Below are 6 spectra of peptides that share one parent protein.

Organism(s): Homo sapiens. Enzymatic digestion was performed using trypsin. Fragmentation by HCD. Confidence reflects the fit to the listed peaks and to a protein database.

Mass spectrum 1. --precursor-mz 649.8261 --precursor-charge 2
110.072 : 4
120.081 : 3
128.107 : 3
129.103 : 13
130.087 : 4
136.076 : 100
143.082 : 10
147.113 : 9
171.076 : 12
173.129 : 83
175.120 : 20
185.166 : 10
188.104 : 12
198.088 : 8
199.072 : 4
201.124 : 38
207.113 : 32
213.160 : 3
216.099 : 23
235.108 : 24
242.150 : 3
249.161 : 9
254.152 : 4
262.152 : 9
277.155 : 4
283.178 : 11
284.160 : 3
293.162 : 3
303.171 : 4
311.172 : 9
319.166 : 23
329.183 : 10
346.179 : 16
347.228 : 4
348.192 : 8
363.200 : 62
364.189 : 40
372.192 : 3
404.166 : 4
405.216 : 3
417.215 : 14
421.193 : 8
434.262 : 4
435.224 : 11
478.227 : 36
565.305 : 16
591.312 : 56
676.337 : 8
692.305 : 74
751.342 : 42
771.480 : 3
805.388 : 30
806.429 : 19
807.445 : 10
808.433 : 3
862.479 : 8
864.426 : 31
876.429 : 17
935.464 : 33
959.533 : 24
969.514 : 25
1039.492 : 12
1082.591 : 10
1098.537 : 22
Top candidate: SLYALC[Carbamidomethyl]LDTSR
P(correct): 99%
Close rivals: n/a
Fragment annotation: 136.076 is imm(Y), 173.129 is a2, 175.120 is y1, 201.124 is b2, 207.113 is int YA-CO, 235.108 is int YA, 249.161 is int LY-CO, 262.152 is y2, 277.155 is int LY, 346.179 is b3-H2O, 348.192 is int LYA, 363.200 is y3, 364.189 is b3, 417.215 is b4-H2O, 435.224 is b4, 478.227 is y4, 591.312 is y5, 751.342 is y6, 864.426 is y7, 935.464 is y8, 1098.537 is y9

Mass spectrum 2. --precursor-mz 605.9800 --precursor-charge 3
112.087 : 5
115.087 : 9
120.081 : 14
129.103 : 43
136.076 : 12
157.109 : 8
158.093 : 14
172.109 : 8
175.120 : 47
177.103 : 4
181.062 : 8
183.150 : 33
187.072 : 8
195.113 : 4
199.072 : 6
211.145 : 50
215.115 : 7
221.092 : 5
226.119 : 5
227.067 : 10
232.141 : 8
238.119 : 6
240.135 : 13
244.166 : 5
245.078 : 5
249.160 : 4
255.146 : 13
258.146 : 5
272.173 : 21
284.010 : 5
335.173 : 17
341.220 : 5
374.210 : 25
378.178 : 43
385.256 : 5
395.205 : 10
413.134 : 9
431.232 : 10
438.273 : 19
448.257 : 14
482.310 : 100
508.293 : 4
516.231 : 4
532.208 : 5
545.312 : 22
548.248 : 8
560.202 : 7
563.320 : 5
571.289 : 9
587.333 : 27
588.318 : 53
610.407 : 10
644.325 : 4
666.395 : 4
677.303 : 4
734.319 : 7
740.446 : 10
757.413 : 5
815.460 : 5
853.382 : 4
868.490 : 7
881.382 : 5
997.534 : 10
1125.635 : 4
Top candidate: EDEGFIKEEEKPLPR
P(correct): 99%
Close rivals: n/a
Fragment annotation: 112.087 is imm(R-NH3), 120.081 is imm(F), 157.109 is y1-H2O, 158.093 is y1-NH3, 175.120 is y1, 227.067 is b2-H2O, 245.078 is b2, 255.146 is y2-NH3, 272.173 is y2, 385.256 is y3, 413.134 is b4-H2O, 482.310 is y4, 516.231 is int KEEE, 560.202 is b5-H2O, 563.320 is y9(2+), 610.407 is y5, 868.490 is y7, 997.534 is y8, 1125.635 is y9

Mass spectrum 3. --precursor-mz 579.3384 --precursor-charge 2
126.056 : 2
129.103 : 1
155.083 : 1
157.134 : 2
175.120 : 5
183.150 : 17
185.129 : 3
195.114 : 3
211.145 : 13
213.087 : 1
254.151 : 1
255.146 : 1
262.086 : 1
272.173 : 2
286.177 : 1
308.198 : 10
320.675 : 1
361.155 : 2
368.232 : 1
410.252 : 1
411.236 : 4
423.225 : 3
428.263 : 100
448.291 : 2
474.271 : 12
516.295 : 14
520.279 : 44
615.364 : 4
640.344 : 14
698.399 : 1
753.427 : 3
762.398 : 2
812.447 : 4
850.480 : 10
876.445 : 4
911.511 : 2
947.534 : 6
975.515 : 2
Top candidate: PLPPLPDPGVR
P(correct): 99%
Close rivals: n/a
Fragment annotation: 155.083 is int PG, 175.120 is y1, 183.150 is a2, 195.114 is int PP, 211.145 is b2, 213.087 is int PD, 254.151 is int PGV, 308.198 is b3, 320.675 is y6(2+), 410.252 is y4-H2O, 411.236 is y4-NH3, 423.225 is int PLPD, 428.263 is y4, 474.271 is y9(2+), 520.279 is int PPLPD, 640.344 is y6, 753.427 is y7, 850.480 is y8, 947.534 is y9

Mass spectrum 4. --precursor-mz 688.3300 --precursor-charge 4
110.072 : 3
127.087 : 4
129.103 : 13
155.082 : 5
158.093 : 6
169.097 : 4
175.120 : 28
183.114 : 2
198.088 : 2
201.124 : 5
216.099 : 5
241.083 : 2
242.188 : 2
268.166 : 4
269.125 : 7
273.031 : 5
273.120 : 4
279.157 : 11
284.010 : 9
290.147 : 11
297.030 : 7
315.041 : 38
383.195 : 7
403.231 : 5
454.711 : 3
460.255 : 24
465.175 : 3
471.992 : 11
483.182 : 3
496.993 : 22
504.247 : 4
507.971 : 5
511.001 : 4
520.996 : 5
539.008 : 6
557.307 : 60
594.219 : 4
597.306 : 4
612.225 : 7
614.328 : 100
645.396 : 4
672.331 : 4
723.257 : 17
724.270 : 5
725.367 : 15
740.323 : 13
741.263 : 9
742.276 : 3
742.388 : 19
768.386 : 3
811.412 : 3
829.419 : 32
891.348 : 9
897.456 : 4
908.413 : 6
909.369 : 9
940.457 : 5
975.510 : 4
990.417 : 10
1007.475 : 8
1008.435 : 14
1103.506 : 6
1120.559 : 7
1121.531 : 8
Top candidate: ETDHEEPAVLKEEQGTQSQGPGLDR
P(correct): 99%
Close rivals: n/a
Fragment annotation: 110.072 is imm(H), 127.087 is int GP-CO, 155.082 is int GP, 158.093 is y1-NH3, 169.097 is int PA, 175.120 is y1, 198.088 is int QS-H2O, 216.099 is int QS, 242.188 is int LK, 268.166 is int PAV, 273.120 is y2-NH3, 279.157 is y5(2+), 290.147 is y2, 383.195 is int PGLD, 403.231 is y3, 460.255 is y4, 465.175 is b4-H2O, 483.182 is b4, 557.307 is y5, 594.219 is b5-H2O, 597.306 is y6-NH3, 612.225 is b5, 614.328 is y6, 723.257 is b6-H2O, 725.367 is y7-NH3, 742.388 is y7, 811.412 is y8-H2O, 829.419 is y8, 891.348 is b8-H2O, 909.369 is b8, 940.457 is y9-NH3, 990.417 is b9-H2O, 1008.435 is b9, 1103.506 is b10-H2O

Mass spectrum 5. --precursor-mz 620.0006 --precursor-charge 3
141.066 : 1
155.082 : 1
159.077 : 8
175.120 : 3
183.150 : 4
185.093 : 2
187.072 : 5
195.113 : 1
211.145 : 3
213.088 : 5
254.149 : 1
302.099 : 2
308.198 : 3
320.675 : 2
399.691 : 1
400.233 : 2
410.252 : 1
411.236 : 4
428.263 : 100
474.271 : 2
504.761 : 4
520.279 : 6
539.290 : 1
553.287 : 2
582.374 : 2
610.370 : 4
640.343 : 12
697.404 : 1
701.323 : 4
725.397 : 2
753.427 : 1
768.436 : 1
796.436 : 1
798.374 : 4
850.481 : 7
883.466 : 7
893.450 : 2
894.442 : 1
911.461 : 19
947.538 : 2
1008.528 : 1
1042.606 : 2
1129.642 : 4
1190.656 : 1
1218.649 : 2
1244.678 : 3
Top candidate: DADSGVRPLPPLPDPGVR
P(correct): 99%
Close rivals: n/a
Fragment annotation: 155.082 is int PG, 159.077 is a2, 175.120 is y1, 183.150 is int PL-CO, 185.093 is int PD-CO, 187.072 is b2, 195.113 is int PP, 211.145 is int PL, 213.088 is int PD, 254.149 is int PGV, 302.099 is b3, 308.198 is int PLP, 320.675 is y6(2+), 399.691 is b8(2+), 400.233 is int SGVR, 410.252 is y4-H2O, 411.236 is y4-NH3, 428.263 is y4, 474.271 is y9(2+), 504.761 is b10(2+), 520.279 is int PPLPD, 553.287 is b11(2+), 640.343 is y6, 701.323 is b7, 753.427 is y7, 798.374 is b8, 850.481 is y8, 883.466 is a9, 893.450 is b9-H2O, 894.442 is b9-NH3, 911.461 is b9, 947.538 is y9, 1042.606 is y10-H2O, 1190.656 is a12, 1218.649 is b12

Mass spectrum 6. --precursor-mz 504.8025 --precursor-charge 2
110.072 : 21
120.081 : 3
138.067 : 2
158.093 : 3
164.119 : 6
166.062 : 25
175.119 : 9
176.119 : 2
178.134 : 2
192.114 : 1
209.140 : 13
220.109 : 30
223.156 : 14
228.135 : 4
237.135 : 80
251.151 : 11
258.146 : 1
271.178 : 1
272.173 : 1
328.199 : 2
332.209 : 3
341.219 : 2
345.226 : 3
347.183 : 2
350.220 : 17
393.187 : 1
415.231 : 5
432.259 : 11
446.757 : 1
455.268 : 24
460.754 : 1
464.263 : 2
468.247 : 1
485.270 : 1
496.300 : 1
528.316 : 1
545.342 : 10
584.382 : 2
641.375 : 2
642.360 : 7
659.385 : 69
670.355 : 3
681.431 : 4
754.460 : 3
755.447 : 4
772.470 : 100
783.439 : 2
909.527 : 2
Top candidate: VHINISGLR
P(correct): 99%
Close rivals: n/a
Fragment annotation: 110.072 is imm(H), 158.093 is y1-NH3, 175.119 is y1, 209.140 is a2, 223.156 is int HI-CO, 228.135 is int IN, 237.135 is b2, 251.151 is int HI, 258.146 is int ISG, 271.178 is y2-NH3, 328.199 is y3-NH3, 332.209 is b3-H2O, 341.219 is int INI, 345.226 is y3, 350.220 is b3, 415.231 is y4-NH3, 432.259 is y4, 446.757 is y8-NH3(2+), 455.268 is y8(2+), 464.263 is b4, 528.316 is y5-NH3, 545.342 is y5, 641.375 is y6-H2O, 642.360 is y6-NH3, 659.385 is y6, 754.460 is y7-H2O, 755.447 is y7-NH3, 772.470 is y7, 909.527 is y8

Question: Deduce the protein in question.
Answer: Potassium voltage-gated channel subfamily A member 5 (KCNA5, P22460).

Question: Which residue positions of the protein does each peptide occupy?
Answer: DADSGVRPLPPLPDPGVR (59-76), PLPPLPDPGVR (66-76), VHINISGLR (122-130), EDEGFIKEEEKPLPR (215-229), ETDHEEPAVLKEEQGTQSQGPGLDR (526-550), SLYALCLDTSR (599-609).

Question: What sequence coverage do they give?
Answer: 13% (78 of 613 residues).